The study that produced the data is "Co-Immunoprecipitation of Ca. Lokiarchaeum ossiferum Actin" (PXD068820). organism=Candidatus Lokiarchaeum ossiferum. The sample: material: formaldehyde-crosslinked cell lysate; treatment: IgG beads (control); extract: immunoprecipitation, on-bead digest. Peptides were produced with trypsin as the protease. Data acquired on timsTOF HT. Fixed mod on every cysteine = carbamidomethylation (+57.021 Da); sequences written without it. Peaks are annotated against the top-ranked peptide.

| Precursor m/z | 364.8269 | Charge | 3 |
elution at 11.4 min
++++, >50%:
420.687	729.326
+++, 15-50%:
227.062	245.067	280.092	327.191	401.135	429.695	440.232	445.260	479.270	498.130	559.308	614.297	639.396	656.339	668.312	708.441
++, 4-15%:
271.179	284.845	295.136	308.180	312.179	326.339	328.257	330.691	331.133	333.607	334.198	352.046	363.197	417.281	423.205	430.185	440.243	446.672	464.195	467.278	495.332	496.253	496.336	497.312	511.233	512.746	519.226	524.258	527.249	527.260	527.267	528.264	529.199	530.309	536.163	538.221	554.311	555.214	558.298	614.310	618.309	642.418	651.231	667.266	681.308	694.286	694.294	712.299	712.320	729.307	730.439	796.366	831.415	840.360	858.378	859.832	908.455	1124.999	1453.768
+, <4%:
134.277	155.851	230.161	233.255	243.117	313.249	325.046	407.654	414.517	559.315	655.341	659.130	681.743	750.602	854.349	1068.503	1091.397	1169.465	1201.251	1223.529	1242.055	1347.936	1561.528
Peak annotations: 312.18 [y2], 420.69 [y7-H2O^2+], 423.21 [y3-NH3], 429.70 [y7^2+], 440.23 [y3], 464.20 [y8-H2O^2+], 527.27 [y4], 614.30 [y5], 712.30 [y6-NH3], 729.33 [y6], 840.36 [y7-H2O], 858.38 [y7]
Ranking: {"FSEDSSQHR": "99%"}
Mods: none | Calculated monoisotopic mass: 1091.4632 Da | Error: -4.0 ppm | Share of listed intensity explained: 29% | Bonds covered: 6 of 8 | From protein: VWFA domain-containing protein (NEF87_004999, A0ABY6HYV6) | Taxon: Candidatus Lokiarchaeum | Precursor neutral mass: 1091.459 Da | Order not shown by the fragments: F1-S2, H8-R9